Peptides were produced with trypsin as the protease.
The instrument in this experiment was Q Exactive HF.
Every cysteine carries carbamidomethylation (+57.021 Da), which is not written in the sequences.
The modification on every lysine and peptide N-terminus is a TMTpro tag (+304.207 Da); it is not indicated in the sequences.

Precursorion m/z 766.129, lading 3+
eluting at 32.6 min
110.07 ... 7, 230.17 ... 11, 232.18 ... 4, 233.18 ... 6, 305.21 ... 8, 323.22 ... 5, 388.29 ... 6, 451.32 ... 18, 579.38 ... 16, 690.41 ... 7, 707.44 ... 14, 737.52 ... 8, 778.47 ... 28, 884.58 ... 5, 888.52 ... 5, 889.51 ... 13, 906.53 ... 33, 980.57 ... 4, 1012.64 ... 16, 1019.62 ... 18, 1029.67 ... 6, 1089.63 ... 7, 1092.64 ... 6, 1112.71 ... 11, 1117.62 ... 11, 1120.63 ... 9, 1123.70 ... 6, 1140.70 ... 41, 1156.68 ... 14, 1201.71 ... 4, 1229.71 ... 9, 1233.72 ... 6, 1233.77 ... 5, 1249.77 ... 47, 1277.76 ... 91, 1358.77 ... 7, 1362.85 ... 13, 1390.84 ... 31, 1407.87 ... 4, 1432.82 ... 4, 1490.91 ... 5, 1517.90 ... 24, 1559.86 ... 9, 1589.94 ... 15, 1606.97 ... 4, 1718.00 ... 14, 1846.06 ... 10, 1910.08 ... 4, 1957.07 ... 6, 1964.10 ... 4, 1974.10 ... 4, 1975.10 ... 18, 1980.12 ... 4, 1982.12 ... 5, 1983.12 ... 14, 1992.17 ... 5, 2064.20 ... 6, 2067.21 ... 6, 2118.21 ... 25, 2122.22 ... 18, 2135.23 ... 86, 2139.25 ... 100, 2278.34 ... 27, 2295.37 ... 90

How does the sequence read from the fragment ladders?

The precursor appears at m/z 766.129 with charge 3+; its neutral mass is 2295.365 Da.

Series: y; read from: C-terminus; start: water plus a proton (19.018):
y1 451.32: +432.30 = K(+304.21)
y2 579.38: +128.06 = Q
y3 707.44: +128.06 = Q
y4 778.47: +71.03 = A
y5 906.53: +128.06 = Q
y6 1019.62: +113.09 = L/I
y7 1156.68: +137.06 = H
y 1559.86: +403.18 = a gap, not read here
From the end of the y ladder to the whole peptide (MH+): 736.51 = K(+304.21) with the terminal +304.21

In the b series, reading runs from the N-terminus and begins at a proton (1.007):
b1 737.52: +736.51 = K(+304.21) with the terminal +304.21
b2 884.58: +147.06 = F
b3 1012.64: +128.06 = Q
b4 1140.70: +128.06 = Q
b5 1277.76: +137.06 = H
b6 1390.84: +113.08 = L/I
b8 1589.94: +199.10 = a gap (could be A + Q, in either order)
b9 1718.00: +128.06 = Q
b10 1846.06: +128.06 = Q
Delta mass, final b ion to full peptide (MH+ minus water): 432.30 = K(+304.21)

The matched peptide reads KFQQHIQAQQK and has a calculated mass of 2295.363 Da. Telling L from I takes more than these masses.

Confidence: 0.99
Ions assigned: [(451.32, "y1"), (579.38, "y2"), (707.44, "y3"), (778.47, "y4"), (906.53, "y5"), (1019.62, "y6"), (1156.68, "y7"), (1559.86, "y10"), (737.52, "b1"), (884.58, "b2"), (1012.64, "b3"), (1140.70, "b4"), (1277.76, "b5"), (1390.84, "b6"), (1589.94, "b8"), (1718.00, "b9"), (1846.06, "b10"), (690.41, "y3-NH3"), (889.51, "y5-NH3"), (1112.71, "a4"), (1249.77, "a5"), (1362.85, "a6"), (110.07, "immonium H"), (305.21, "intact tag")]